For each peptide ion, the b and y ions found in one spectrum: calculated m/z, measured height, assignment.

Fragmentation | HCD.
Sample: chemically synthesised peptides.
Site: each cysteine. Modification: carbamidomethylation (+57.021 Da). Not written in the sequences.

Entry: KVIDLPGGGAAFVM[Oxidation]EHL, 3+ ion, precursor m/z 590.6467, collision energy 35
132.102 7 y1
228.171 4 b2
269.161 66 y2
322.657 16 y5²⁺
333.713 10 b6²⁺
341.255 14 b3
362.224 23 b7²⁺
390.734 23 b8²⁺
396.191 27 y6²⁺
398.203 25 y3
419.245 15 b9²⁺
431.710 6 y7²⁺
454.764 6 b10²⁺
456.282 19 b4
467.229 3 y8²⁺
490.282 3 b11²⁺
545.239 70 y4
569.366 86 b5
601.287 12 y12²⁺
644.307 98 y5
723.440 8 b7
780.461 6 b8
791.376 75 y6
837.483 100 b9
862.413 45 y7
908.520 55 b10
933.450 5 y8
979.557 36 b11
1047.493 3 y10
1104.514 8 y11
1126.625 4 b12

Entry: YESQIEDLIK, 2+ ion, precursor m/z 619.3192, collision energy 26
147.113 8 y1
260.197 4 y2
293.113 55 b2
373.281 4 y3
380.145 6 b3
473.266 5 y8²⁺
488.308 6 y4
508.204 4 b4
617.350 18 y5
621.288 3 b5
730.435 24 y6
858.493 9 y7
865.357 1 b7
945.525 100 y8
978.441 1 b8
1074.568 12 y9

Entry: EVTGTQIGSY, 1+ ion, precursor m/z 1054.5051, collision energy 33
182.081 36 y1
229.118 97 b2
326.135 39 y3
330.166 64 b3
387.187 56 b4
439.219 56 y4
488.235 97 b5
567.277 33 y5
616.294 100 b6
668.325 8 y6
729.378 36 b7
786.399 8 b8
826.394 8 y8

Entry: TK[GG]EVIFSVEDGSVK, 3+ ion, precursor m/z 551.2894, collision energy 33
147.113 18 y1
246.181 9 y2
333.213 4 y3
344.193 9 b2
367.190 8 y7²⁺
390.235 30 y4
473.235 13 b3
484.240 6 y9²⁺
505.262 36 y5
572.304 46 b4
634.304 95 y6
685.388 63 b5
733.373 54 y7
820.405 100 y8
832.456 14 b6
919.488 15 b7
967.473 25 y9